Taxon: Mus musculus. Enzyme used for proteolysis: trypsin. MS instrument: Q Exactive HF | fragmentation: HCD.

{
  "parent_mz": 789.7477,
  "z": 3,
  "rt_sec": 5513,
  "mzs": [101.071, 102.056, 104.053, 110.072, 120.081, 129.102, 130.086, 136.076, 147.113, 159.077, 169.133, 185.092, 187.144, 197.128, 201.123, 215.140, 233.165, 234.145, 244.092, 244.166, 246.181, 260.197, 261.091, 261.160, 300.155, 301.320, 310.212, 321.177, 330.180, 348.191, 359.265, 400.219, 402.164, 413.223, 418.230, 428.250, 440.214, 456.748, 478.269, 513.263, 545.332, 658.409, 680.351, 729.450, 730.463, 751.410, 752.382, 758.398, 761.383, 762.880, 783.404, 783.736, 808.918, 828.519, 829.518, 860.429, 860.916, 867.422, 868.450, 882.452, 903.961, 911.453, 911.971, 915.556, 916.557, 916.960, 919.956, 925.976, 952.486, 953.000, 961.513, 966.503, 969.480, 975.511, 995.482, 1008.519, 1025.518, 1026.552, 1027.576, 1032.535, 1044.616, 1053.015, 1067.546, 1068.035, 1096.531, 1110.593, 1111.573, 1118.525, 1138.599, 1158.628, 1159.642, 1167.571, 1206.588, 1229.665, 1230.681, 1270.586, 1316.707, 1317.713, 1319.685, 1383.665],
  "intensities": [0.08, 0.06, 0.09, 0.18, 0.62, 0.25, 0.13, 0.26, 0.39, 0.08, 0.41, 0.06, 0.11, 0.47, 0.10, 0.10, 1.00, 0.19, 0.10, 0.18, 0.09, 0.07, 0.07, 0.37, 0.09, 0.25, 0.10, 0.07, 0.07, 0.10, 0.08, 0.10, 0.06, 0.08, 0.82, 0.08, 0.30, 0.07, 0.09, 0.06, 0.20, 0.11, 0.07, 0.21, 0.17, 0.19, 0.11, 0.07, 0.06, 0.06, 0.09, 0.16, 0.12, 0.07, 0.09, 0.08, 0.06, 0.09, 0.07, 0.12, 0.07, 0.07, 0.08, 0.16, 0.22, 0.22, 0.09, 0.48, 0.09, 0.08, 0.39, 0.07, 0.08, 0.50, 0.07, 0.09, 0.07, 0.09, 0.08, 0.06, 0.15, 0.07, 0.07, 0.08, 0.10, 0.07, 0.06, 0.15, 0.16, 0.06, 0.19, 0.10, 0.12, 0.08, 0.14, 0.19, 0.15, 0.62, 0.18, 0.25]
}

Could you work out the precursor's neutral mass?
2366.221 Da, where the mass equals 3 times (m/z − 1.00728).

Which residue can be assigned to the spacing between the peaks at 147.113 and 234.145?
The residue matching the gap of 87.032 is serine (S), residue mass 87.032.

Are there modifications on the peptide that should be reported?
No, none to report.

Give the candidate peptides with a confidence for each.
DRERLLEGNLYGSLFSVPSSK
Estimated confidence: almost certain

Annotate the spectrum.
y1+ (147.113), y2+ (234.145), y3+ (321.177), y4+ (418.230), y7+ (751.410), y10+ (1008.519), b7++ (456.748), b11++ (680.351), b13++ (752.382), b14++ (808.918), b15++ (882.452), b16++ (925.976), b17++ (975.511), b19++ (1067.546), y1-H2O+ (129.102), y1-NH3+ (130.086), y4-H2O+ (400.219), b8-NH3+ (952.486), b16-H2O++ (916.960), b17-H2O++ (966.503), precursor-H2O+++ (783.736), internal LEG (300.155), internal SLF-H2O (330.180), internal SLF (348.191), immonium E (102.056), immonium F (120.081), immonium Y (136.076)

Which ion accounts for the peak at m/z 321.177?
The signal at m/z 321.177 corresponds to y3+, namely the last 3 residues (SSK), charge 1+.